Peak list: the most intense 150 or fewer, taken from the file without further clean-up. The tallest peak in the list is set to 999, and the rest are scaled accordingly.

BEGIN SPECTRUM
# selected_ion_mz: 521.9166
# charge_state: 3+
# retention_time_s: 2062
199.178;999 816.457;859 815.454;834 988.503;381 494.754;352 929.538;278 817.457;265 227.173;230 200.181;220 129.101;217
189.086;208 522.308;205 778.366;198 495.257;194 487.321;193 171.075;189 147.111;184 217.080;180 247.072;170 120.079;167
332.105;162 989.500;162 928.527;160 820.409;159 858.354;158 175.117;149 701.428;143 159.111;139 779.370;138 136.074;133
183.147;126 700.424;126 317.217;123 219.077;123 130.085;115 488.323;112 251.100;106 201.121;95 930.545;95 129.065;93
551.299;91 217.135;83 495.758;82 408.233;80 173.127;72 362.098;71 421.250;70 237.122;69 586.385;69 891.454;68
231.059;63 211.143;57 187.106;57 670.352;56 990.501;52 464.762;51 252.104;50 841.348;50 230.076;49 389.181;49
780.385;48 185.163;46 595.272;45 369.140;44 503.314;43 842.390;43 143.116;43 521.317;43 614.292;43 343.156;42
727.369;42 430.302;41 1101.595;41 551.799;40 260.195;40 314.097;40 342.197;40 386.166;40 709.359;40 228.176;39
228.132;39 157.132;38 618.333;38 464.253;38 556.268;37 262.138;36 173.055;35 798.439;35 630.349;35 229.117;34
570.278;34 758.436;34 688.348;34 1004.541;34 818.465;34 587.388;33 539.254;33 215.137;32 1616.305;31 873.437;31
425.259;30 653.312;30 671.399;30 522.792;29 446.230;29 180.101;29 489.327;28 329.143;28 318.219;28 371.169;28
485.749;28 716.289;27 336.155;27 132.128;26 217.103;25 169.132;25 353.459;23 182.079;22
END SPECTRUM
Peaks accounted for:
- 129.10: y1-H2O
- 130.09: y1-NH3
- 147.11: y1
- 189.09: a2
- 217.08: b2
- 262.14: y2
- 314.10: b3-H2O
- 332.11: b3
- 362.10: int DDM
- 371.17: int PIC(cam)
- 446.23: y7++
- 485.75: y8-H2O++
- 494.75: y8++
- 495.26: y8++ iso1
- 495.76: y8++ iso2
- 503.31: y4
- 551.30: y9++
- 551.80: y9++ iso1
- 614.29: int PIC(cam)DK
- 618.33: y5
- 727.37: int PIC(cam)DKL
- 778.37: y6
- 779.37: y6 iso1
- 873.44: y7-H2O
- 891.45: y7
- 988.50: y8
- 989.50: y8 iso1
- 990.50: y8 iso2
- 1101.60: y9
Top hit: TDDMLPIC(cam)DKLDK
Estimated confidence: 99%
Theoretical neutral mass: 1562.7320 Da | Precursor error: -2.6 ppm | Bonds covered: 10 of 12
Another precursor seems to contribute: IIDNVGLGLK (2+), giving b2 227.17, y2 260.20, y3 317.22, b3 342.20, y4 430.30, y5 487.32, y6 586.39, y7 700.42, y8 815.45

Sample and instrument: The protease used was trypsin. For these measurements the instrument was Orbitrap Exploris 480 and fragmentation was done by HCD.